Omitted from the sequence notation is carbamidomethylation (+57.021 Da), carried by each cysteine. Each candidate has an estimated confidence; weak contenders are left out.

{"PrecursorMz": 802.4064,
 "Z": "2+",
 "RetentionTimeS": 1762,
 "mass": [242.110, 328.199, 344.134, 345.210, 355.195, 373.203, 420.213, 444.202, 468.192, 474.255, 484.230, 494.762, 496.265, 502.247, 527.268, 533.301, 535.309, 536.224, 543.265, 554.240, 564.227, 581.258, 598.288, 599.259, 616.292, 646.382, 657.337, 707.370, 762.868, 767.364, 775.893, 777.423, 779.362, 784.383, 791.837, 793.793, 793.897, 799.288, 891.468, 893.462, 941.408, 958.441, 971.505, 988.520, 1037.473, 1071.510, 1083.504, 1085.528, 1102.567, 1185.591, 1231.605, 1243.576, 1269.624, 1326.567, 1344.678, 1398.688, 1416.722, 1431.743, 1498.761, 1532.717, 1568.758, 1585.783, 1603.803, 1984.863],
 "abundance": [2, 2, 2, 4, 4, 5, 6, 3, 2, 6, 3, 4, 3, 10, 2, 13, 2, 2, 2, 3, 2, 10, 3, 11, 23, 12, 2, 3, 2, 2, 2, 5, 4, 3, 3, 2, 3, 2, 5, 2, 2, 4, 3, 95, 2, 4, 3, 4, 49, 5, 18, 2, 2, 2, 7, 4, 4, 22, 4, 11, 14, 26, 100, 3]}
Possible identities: {"ATSLENPNMLLSASR": "99%"}
Mods: none
Elemental formula: C66H114N20O24S
Mass error: -3.3 ppm
Matched intensity: 70%
Bond coverage: 9 of 14
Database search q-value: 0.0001
Protein match: Guanine nucleotide-binding protein subunit beta-like protein (PDIGIT_LOCUS3301, A0A9W4U5K9)
Residues: 22-36
Measured neutral mass: 1602.798 Da
Termini: one end was not made by the enzyme
Fragment assignments: b3-H2O at 242.110, a4 at 345.210, b4-H2O at 355.195, b4 at 373.203, y4 at 420.213, a5 at 474.255, b5-H2O at 484.230, y9(2+) at 494.762, b5 at 502.247, y5 at 533.301, y10-NH3(2+) at 543.265, b6-H2O at 598.288, b6-NH3 at 599.259, b6 at 616.292, y6 at 646.382, y7 at 777.423, parent-NH3(2+) at 793.897, y8 at 891.468, b9-NH3 at 941.408, y9-NH3 at 971.505, y9 at 988.520, b10 at 1071.510, y10-NH3 at 1085.528, y10 at 1102.567, y11 at 1231.605, y12 at 1344.678, parent at 1603.803

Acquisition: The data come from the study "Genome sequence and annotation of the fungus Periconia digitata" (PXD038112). Sample organism: Periconia digitata. The sample: strain: Y3 (CNCM I-4278); material: mycelium. The sample was digested using trypsin. The spectra were recorded on timsTOF Pro.